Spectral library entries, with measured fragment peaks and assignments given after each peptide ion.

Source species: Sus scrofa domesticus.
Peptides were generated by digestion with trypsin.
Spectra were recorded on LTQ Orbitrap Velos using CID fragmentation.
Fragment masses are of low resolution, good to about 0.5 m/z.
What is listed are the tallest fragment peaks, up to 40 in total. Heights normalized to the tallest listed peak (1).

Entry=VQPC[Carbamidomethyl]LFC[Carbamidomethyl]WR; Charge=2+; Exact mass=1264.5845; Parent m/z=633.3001
#Product m/z,Relative intensity,Ion
211.16,0.062,b(2)-NH3
228.18,0.126,b(2)
229.24,0.026,
258.28,0.023,
361.21,0.013,
371.40,0.013,
494.32,0.013,
519.97,1.000,y(7) 2+
520.90,0.125,
522.29,0.014,
591.40,0.012,
596.69,0.012,
598.42,0.018,b(5)
668.46,0.042,y(4)
669.55,0.010,y(4) iso1
741.74,0.013,
750.82,0.010,
781.44,0.028,y(5)
782.60,0.022,
906.60,0.014,
941.58,0.012,
1038.56,0.521,y(7)
1039.57,0.273,y(7) iso1
1040.65,0.052,
Match confidence: almost certain, 99%

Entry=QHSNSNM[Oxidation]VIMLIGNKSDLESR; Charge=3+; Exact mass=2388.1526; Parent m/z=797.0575
#Product m/z,Relative intensity,Ion
248.26,0.090,b(2)-H2O
249.18,0.169,b(2)-NH3
262.18,0.295,y(2)
336.26,0.127,b(3)-NH3
503.65,0.165,y(9) 2+
504.36,0.207,y(4)
505.18,0.197,
560.14,0.091,y(10) 2+
571.39,0.086,
616.52,0.149,y(11) 2+
619.49,0.111,y(5)
706.42,0.259,y(6)
754.93,0.081,
758.43,0.217,
764.46,0.313,
765.30,0.102,
770.16,1.000,
770.94,0.271,
830.43,0.104,
834.52,0.103,y(7)
918.44,0.073,y(16) 2+
919.36,0.100,
948.66,0.109,y(8)
962.20,0.146,y(17) 2+
1005.62,0.300,y(9)
1006.61,0.222,y(9) iso1
1009.48,0.072,b(9)-H2O
1010.74,0.162,
1019.36,0.244,y(18) 2+
1020.36,0.082,
1023.70,0.084,
1030.61,0.085,
1031.37,0.155,
1054.06,0.075,
1055.76,0.113,b(19)-H2O 2+
1056.64,0.115,
1062.80,0.757,y(19) 2+
1063.64,0.405,
1118.70,0.125,y(10)
1367.69,0.107,
Match confidence: highly likely, 90%
Competing matches: QHSNSNMVIM[Oxidation]LIGNKSDLESR (less likely, 10%)

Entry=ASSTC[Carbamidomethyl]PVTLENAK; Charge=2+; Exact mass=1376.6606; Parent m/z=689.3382
#Product m/z,Relative intensity,Ion
218.17,0.033,
262.13,0.031,
285.27,0.034,
286.41,0.031,
315.26,0.030,y(3)-NH3
319.05,0.056,
329.21,0.037,b(4)-H2O
331.15,0.053,
332.22,0.046,y(3)
349.28,0.032,
436.25,0.048,y(8) 2+
444.28,0.035,y(4)-NH3
461.26,0.117,y(4)
462.22,0.046,y(4) iso1
471.15,0.089,
472.24,0.073,
489.16,0.102,b(5)-H2O
507.28,0.087,b(5)
516.38,0.087,y(9) 2+
535.55,0.032,
574.32,0.126,y(5)
592.62,0.235,
601.41,0.150,y(11)-H2O 2+
602.40,0.040,
610.35,0.104,y(11) 2+
635.54,0.029,
649.70,0.036,
653.42,0.039,
662.24,0.081,
774.47,0.041,y(7)
776.54,0.031,
786.33,0.040,b(8)-H2O
865.47,0.037,
871.50,1.000,y(8)
872.50,0.528,y(8) iso1
873.46,0.047,
1031.58,0.200,y(9)
1032.61,0.073,y(9) iso1
1117.53,0.036,
1133.63,0.040,
Match confidence: almost certain, 99%

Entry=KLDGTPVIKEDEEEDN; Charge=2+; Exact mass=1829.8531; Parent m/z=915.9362
#Product m/z,Relative intensity,Ion
341.34,0.201,
357.31,0.381,b(3)
497.16,0.187,
498.34,0.248,b(5)-NH3
515.29,0.256,b(5)
516.30,0.211,
693.47,0.211,b(7)-H2O
694.54,0.138,
711.55,0.247,b(7)
713.62,0.139,
806.60,0.205,b(8)-H2O
807.60,0.144,
824.54,1.000,b(8)
825.66,0.474,b(8) iso1
840.84,0.138,
841.62,0.297,
850.20,0.649,b(15) 2+
851.24,0.328,
852.38,0.141,
859.36,0.436,
875.23,0.248,
884.90,0.156,
952.89,0.223,
953.81,0.185,
990.47,0.253,y(8)-NH3
1007.51,0.313,y(8)
1008.66,0.378,
1184.74,0.151,
1185.59,0.149,
1299.65,0.313,y(11)-NH3
1300.80,0.249,y(11)-NH3 iso1
1301.73,0.212,
1316.66,0.274,y(11)
1317.65,0.353,
1318.59,0.229,
1454.91,0.136,b(13)
1456.77,0.193,y(13)-H2O
1458.67,0.155,
1474.70,0.212,y(13)
1475.87,0.183,y(13) iso1
Match confidence: almost certain, 99%

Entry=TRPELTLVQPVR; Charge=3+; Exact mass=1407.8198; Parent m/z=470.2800
#Product m/z,Relative intensity,Ion
175.25,0.152,y(1)
209.20,0.266,
210.21,0.209,
227.14,0.116,
228.20,0.084,
286.94,0.120,
299.82,0.243,
318.45,0.080,
336.46,0.078,
343.38,0.117,
349.90,0.079,b(6) 2+
356.47,0.096,y(6) 2+
371.35,0.908,y(3)
372.35,0.147,y(3) iso1
397.47,0.480,b(7)-H2O 2+
406.43,0.407,b(7) 2+
417.61,0.095,
423.95,0.085,
429.96,0.094,
433.07,0.252,
435.36,0.177,
441.73,0.121,
442.64,0.089,
482.35,0.159,y(4)-NH3
499.40,1.000,y(4)
500.49,0.105,y(4) iso1
511.17,0.130,
515.04,0.258,
520.06,0.543,b(9) 2+
556.71,0.128,
588.53,0.360,
598.48,0.414,y(5)
599.66,0.102,y(5) iso1
632.17,0.412,
637.59,0.189,
660.61,0.278,
687.53,0.077,
698.62,0.105,b(6)
811.67,0.320,b(7)
812.73,0.138,b(7) iso1
Match confidence: almost certain, 99%